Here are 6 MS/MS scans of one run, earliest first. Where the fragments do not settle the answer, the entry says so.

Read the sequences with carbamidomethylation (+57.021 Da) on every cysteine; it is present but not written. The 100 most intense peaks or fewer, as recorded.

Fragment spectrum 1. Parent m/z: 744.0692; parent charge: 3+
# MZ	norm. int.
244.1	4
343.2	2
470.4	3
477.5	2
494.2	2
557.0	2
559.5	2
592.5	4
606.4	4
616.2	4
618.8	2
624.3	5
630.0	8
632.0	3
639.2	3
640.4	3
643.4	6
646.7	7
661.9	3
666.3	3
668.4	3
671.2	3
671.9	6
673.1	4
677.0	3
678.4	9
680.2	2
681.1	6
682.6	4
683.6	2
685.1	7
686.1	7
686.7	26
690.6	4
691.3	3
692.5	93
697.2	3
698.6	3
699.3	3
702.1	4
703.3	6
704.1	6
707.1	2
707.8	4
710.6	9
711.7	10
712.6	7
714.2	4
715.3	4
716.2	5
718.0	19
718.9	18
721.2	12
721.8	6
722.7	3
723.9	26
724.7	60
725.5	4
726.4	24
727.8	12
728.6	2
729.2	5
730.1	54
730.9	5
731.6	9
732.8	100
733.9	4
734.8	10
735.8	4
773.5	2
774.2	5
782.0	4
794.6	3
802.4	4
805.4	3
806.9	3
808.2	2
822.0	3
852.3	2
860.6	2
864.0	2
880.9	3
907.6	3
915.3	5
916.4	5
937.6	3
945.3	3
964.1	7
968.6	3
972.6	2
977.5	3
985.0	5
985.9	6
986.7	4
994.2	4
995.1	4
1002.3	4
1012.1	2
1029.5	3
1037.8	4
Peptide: SRPETGRPRPKGPEGERPAR
Certainty: probable
Mods: none | Mass error: +0.8 ppm | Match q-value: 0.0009
Explained peaks:
723.9,y13++
244.1,b2
470.4,b4

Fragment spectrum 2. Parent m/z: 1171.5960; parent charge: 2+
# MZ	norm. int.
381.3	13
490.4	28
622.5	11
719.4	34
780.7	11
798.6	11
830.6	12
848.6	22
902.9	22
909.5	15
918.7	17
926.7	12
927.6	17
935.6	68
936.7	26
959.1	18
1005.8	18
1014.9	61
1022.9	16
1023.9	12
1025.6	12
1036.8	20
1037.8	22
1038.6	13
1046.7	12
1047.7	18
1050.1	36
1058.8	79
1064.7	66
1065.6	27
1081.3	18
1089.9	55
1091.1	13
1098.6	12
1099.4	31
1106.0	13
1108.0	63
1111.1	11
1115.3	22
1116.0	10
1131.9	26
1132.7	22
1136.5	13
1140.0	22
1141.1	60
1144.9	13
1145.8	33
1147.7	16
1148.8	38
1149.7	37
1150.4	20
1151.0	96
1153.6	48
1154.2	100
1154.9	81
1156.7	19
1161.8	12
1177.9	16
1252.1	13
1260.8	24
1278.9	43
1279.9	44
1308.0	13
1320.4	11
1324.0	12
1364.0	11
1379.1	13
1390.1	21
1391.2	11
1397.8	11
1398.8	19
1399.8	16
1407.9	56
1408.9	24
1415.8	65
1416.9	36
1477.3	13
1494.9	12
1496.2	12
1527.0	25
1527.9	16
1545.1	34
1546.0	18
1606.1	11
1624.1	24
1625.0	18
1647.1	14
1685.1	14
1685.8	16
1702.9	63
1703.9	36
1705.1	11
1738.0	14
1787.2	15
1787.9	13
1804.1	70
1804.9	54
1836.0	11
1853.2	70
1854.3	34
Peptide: ILAQITGTEHLTESENDNTKK
Certainty: secure
Mods: none | Mass error: +0.6 ppm | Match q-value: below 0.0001
Explained peaks:
490.4,y4
719.4,y6
848.6,y7
935.6,y8
1415.8,y12
1545.1,y13
1702.9,y15
1804.1,y16
902.9,y16++
1058.8,y19++
1115.3,y20++
798.6,b8
927.6,b9
1177.9,b11
1407.9,b13
1494.9,b14
1624.1,b15
1738.0,b16
1853.2,b17
830.6,y7-H2O
1147.7,y10-H2O
1397.8,y12-H2O
1398.8,y12-NH3
1685.1,y15-H2O
622.5,b6-H2O
780.7,b8-H2O
1390.1,b13-H2O
1606.1,b15-H2O
1836.0,b17-NH3
1046.7,b10-H2O or y9-H2O
1047.7,y9-NH3 or b10-NH3
1064.7,y9 or b10
1260.8,b12-H2O or y11-H2O
1278.9,y11 or b12
936.7,y8 M+1
1391.2,b13-H2O M+1
1399.8,y12-NH3 M+1
1408.9,b13 M+1
1416.9,y12 M+1
1546.0,y13 M+1
1625.0,b15 M+1
1703.9,y15 M+1
1854.3,b17 M+1

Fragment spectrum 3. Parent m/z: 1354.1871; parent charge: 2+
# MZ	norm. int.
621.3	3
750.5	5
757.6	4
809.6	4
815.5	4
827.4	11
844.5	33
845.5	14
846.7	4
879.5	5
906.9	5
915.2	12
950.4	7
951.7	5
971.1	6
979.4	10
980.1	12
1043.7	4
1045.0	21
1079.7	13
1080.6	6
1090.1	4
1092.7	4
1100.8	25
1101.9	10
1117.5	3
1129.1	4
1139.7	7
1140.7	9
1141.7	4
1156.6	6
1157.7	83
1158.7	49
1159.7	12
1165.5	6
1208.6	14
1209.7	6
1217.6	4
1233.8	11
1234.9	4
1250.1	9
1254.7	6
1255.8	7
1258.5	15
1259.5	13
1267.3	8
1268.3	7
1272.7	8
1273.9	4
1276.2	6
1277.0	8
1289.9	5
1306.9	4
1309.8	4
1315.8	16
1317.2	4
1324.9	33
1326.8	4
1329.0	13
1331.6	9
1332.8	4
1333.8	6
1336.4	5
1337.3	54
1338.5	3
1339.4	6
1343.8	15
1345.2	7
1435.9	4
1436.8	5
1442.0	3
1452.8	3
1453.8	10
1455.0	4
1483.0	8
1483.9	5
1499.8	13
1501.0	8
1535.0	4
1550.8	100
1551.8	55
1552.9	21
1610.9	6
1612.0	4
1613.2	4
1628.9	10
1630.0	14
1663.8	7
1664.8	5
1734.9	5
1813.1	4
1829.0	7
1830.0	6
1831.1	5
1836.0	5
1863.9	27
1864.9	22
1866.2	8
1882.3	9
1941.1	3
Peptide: IQHELEEAEERADIAESQVNKLR
Certainty: uncertain
Could also be: LQHELEEAEERADIAESQVNKLR, uncertain
Leucine and isoleucine cannot be told apart here.
Explained peaks (first sequence):
757.6,y6
844.5,y7
1157.7,y10
1272.7,y11
1343.8,y12
1499.8,y13
1628.9,y14
1829.0,y16
915.2,y16++
979.4,y17++
1100.8,y19++
1233.8,y21++
621.3,b5
750.5,b6
879.5,b7
950.4,b8
1079.7,b9
1208.6,b10
1435.9,b12
1550.8,b13
1663.8,b14
1734.9,b15
1863.9,b16
1267.3,b22++
827.4,y7-NH3
1139.7,y10-H2O
1140.7,y10-NH3
1254.7,y11-H2O
1326.8,y12-NH3
1610.9,y14-H2O
1345.2,precursor-H2O++
845.5,y7 M+1
1080.6,b9 M+1
1141.7,y10-NH3 M+1
1158.7,y10 M+1
1209.7,b10 M+1
1273.9,y11 M+1
1501.0,y13 M+1
1551.8,b13 M+1
1612.0,y14-H2O M+1
1664.8,b14 M+1
1830.0,y16 M+1
1864.9,b16 M+1

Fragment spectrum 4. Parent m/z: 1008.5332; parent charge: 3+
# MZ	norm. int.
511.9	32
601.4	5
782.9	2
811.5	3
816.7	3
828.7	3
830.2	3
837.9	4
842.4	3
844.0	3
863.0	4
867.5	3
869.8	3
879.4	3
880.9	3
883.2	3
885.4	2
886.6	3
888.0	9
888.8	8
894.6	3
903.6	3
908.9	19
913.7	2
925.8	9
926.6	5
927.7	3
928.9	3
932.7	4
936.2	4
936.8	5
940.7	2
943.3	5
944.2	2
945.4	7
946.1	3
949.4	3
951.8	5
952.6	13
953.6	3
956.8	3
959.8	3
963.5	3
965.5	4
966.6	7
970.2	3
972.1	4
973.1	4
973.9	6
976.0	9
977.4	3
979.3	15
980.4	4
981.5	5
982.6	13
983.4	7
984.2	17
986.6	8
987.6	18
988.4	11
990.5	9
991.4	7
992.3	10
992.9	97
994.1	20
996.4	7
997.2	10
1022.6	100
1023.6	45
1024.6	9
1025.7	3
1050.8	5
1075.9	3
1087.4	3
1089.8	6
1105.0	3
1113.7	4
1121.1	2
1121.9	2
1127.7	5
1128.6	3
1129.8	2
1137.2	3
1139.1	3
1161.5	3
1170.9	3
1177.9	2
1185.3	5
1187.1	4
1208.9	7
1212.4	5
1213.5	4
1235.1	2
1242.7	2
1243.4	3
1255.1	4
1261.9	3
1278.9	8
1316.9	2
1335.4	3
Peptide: LNKLSFLYLDHNDLESVPPNLPESLR
Certainty: secure
Mods: none | Mass error: +0.5 ppm | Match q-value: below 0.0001
Explained peaks:
601.4,y5
828.7,y7
925.8,y8
1022.6,y9
511.9,y9++
1208.9,y11
816.7,b7
908.9,b15++
992.9,b17-H2O++
926.6,y8 M+1
1023.6,y9 M+1

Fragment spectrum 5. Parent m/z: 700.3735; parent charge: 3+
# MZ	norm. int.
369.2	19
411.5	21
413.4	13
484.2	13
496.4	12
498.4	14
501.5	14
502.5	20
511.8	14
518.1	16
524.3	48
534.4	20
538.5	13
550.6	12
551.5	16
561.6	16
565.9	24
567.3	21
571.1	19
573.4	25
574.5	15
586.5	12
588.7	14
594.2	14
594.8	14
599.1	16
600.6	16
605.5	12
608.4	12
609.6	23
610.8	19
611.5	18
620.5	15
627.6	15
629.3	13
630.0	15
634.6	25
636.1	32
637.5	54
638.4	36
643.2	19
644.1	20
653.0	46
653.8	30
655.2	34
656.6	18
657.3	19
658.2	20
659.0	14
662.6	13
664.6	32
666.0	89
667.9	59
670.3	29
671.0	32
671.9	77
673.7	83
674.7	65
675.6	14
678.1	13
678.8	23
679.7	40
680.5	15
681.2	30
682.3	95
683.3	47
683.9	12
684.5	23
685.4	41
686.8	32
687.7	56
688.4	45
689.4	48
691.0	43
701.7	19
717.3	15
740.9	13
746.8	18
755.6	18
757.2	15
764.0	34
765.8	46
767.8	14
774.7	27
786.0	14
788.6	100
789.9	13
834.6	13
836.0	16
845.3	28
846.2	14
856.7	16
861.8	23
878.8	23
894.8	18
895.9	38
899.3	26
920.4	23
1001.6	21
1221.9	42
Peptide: (pyro)-QYINAIKDYELQLITYK
Certainty: secure
Mods: cyclisation to pyroglutamate on the N-terminus | Mass error: +0.0 ppm | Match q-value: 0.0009
Explained peaks:
411.5,y3
524.3,y4
637.5,y5
765.8,y6
878.8,y7
764.0,y12++
856.7,y14++
502.5,b4
573.4,b5
1221.9,b10
611.5,b10++
667.9,b11++
788.6,b13++
845.3,b14++
895.9,b15++

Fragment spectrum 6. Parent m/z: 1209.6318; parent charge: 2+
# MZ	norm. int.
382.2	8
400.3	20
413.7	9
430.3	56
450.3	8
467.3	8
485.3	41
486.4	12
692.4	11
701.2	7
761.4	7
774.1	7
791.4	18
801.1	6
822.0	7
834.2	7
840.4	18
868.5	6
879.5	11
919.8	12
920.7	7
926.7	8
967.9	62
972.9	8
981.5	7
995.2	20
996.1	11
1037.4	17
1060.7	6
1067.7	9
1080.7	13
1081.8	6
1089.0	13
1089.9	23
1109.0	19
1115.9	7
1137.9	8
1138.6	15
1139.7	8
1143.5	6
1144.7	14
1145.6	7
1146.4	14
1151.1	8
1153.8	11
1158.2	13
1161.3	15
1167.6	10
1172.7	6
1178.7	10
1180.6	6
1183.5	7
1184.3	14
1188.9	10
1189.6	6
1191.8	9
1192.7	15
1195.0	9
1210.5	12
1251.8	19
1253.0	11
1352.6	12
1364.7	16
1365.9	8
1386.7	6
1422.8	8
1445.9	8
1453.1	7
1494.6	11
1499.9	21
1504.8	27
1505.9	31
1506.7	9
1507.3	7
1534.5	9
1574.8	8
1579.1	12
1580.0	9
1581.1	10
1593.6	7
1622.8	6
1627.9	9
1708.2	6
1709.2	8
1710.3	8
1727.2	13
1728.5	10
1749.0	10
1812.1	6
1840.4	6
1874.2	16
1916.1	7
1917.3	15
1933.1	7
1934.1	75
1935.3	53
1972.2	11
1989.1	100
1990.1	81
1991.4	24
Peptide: LKGADPEETILNAFKVFDPEGK
Certainty: secure
Mods: none | Mass error: +0.5 ppm | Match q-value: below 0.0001
Explained peaks:
430.3,y4
692.4,y6
791.4,y7
1251.8,y11
1364.7,y12
1934.1,y17
967.9,y17++
1060.7,y19++
1089.0,y20++
485.3,b5
840.4,b8
1167.6,b11
1499.9,b14
1627.9,b15
1989.1,b18
995.2,b18++
1916.1,y17-H2O
467.3,b5-H2O
486.4,b5 M+1
1253.0,y11 M+1
1365.9,y12 M+1
1990.1,b18 M+1

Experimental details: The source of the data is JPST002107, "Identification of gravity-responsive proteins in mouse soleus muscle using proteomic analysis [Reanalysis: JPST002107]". The sample was obtained from Mus musculus. Sample conditions: strain: C57BL/6J; material: soleus muscle; treatment: hindlimb unloading. Protein digestion was performed with trypsin. Acquisition was done on LTQ Orbitrap Elite. Fragment m/z values are accurate only to about 0.5.